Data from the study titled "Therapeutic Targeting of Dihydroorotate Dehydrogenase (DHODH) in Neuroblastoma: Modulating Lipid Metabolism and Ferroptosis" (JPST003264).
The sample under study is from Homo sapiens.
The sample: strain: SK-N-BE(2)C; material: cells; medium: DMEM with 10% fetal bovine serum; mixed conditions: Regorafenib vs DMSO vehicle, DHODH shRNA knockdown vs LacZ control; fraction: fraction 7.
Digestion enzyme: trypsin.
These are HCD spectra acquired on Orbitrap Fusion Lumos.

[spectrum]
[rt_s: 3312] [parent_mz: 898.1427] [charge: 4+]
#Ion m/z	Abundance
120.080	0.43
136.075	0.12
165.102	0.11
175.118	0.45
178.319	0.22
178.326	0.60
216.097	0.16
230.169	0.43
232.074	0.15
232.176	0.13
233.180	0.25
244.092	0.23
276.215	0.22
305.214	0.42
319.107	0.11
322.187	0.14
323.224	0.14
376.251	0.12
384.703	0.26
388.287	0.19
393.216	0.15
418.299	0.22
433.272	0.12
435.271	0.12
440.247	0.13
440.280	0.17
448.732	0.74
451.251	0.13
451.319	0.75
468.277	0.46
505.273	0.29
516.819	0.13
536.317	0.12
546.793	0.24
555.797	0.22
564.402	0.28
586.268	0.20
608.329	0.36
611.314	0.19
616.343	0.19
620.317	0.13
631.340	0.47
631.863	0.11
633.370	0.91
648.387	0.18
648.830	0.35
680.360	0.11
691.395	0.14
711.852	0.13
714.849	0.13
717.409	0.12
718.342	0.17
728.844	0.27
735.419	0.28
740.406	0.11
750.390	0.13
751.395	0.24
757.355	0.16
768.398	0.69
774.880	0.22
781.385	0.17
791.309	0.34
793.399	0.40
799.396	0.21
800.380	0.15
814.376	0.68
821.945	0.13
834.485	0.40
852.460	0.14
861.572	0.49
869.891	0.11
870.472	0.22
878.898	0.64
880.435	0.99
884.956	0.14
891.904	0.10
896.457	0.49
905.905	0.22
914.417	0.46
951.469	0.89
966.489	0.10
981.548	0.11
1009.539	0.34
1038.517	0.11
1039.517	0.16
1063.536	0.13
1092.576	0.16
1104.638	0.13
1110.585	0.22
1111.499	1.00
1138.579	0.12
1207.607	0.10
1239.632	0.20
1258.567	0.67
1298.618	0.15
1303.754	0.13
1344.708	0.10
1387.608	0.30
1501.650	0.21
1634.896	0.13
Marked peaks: y1 +R 175.118, y3 +FL 435.271, y4 +T 536.317, y5 +P 633.370, y6 +C(+57.02) 793.399, y7 +S 880.435, y8 +A 951.469, y9 +C(+57.02) 1111.499, y10 +F 1258.567, y11 +E 1387.608, y12 +N 1501.650, b1 +(+304.21)-Y 468.277, b2 +Y 631.340, b3 +H 768.398, b3++ 384.703, b4 +Q 896.457, b4++ 448.732, b5 +L 1009.539, b5++ 505.273, b6 +T 1110.585, b6++ 555.797, b7 +E 1239.632, b7++ 620.317, b8++ +G 648.830, b9++ +C(+57.02) 728.844, b10++ +G 757.355, b11++ +N 814.376, b12++ +E 878.898, b13++ +A 914.417, y5-NH3 616.343, b3-H2O 750.390, b6-H2O 1092.576, b6-H2O++ 546.793, b7-H2O++ 611.314, b12-H2O++ 869.891, b13-NH3++ 905.905, a1 440.280, a3 740.406, a5 981.548, int. TN 216.097, int. AC(+57.02) 232.074, int. NE 244.092, int. C(+57.02)AS 319.107, Imm-F 120.080, Imm-Y 136.075, intact tag 305.214
Possible sequences:
1. (+304.21)-YYHQLTEGC(+57.02)GNEAC(+57.02)TNEFC(+57.02)ASC(+57.02)PTFLR | firm, 99%
Monoisotopic mass: 3588.5491 Da | Intensity explained: 60% | Bond coverage: 24 of 26 | From protein: Ubiquitin-protein ligase E3A (UBE3A, Q05086) | Protein positions: 36-62 | Species: Homo sapiens | Order taken from the database: C14-T15, F25-L26